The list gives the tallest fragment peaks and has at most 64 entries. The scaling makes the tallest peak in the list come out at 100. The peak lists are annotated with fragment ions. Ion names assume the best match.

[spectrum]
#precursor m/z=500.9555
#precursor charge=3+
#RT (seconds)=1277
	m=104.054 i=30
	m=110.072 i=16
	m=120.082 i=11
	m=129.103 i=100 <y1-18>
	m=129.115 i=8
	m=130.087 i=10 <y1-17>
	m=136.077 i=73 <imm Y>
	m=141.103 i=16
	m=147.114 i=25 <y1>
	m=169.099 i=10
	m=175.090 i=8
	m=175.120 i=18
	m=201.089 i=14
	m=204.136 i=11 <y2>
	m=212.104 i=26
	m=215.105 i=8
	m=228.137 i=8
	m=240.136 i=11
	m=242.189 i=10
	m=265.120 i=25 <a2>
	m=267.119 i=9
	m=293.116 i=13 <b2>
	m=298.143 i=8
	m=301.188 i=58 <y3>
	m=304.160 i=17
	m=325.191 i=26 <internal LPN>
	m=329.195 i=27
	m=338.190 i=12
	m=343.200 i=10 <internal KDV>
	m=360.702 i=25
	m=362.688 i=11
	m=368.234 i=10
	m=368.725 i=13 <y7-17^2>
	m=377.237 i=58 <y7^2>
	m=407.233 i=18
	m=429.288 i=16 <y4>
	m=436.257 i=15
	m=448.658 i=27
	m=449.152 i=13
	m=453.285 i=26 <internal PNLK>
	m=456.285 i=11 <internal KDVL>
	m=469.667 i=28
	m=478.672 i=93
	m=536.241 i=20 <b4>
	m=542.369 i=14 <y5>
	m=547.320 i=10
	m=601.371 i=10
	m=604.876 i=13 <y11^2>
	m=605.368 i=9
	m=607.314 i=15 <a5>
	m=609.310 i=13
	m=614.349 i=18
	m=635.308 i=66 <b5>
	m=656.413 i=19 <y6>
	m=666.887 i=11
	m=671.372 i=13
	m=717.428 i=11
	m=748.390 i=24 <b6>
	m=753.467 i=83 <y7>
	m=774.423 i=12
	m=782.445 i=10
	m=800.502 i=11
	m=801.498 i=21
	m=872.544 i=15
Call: YEKDVLPNLKPGK, 0.99
Modifications: none | Precursor mass error: +6.6 ppm | Explained intensity: 52% | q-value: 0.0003 | Source protein: Ketol-acid reductoisomerase (NADP(+)) (ilvC, A0A4P6I1G9) | Location: 89-101 | Peptide ends: one end was not made by the enzyme

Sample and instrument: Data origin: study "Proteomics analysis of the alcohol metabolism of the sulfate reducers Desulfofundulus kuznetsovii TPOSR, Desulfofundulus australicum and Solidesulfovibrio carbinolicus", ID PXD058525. Conditions of this sample: material: cells; genotype: wild type; treatment: electron donor: methanol; dose: 20 mM; medium: sulfate basal medium with cobalt and vitamin B12; time: mid-exponential phase. Proteins were subjected to digestion with trypsin. Measured on Orbitrap Exploris 480 (HCD).